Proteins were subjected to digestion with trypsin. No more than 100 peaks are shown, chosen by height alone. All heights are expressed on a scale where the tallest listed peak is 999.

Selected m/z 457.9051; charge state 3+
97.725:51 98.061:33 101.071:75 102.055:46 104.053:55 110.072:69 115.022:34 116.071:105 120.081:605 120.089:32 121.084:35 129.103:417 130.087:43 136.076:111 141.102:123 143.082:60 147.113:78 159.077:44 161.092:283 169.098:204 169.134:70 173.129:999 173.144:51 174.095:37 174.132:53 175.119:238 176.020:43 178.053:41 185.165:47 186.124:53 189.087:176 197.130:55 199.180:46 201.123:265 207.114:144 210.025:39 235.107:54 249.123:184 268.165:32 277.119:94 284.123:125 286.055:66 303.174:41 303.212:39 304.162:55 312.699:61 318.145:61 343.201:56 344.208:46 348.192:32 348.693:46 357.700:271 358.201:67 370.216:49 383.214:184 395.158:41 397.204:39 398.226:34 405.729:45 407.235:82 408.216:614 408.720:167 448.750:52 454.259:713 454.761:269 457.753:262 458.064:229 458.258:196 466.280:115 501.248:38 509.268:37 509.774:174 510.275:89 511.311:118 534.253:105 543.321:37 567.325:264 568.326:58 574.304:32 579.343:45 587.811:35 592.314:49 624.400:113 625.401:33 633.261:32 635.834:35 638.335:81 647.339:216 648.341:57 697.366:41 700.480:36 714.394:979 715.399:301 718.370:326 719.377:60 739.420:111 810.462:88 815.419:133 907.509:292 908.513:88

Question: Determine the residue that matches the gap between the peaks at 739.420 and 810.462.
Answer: Gap 71.042: alanine (A), residue mass 71.037.

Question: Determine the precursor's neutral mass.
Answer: 1370.693 Da; that is (m/z − 1.00728) times 3.

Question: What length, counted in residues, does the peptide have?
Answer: Number of residues: 12.

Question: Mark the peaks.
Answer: y1 +R 175.119, y3 +AH 383.214, y4 +K 511.311, y5 +L 624.400, y5^2+ 312.699, y6 +D 739.420, y6^2+ 370.216, y7 +A 810.462, y7^2+ 405.729, y8 +P 907.509, y8^2+ 454.259, y10^2+ +FE 592.314, y11^2+ +S 635.834, b2 +TS 189.087, y9-H2O^2+ 509.774, b3-H2O 318.145, a2 161.092, internal PAD 284.123, immonium E 102.055, immonium H 110.072, immonium F 120.081, immonium F 13C 121.084, y8^2+ 13C 454.761, y9-H2O^2+ 13C 510.275, y5 13C 625.401, y8 13C 908.513

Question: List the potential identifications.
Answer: TSFEPADLKAHR - very strong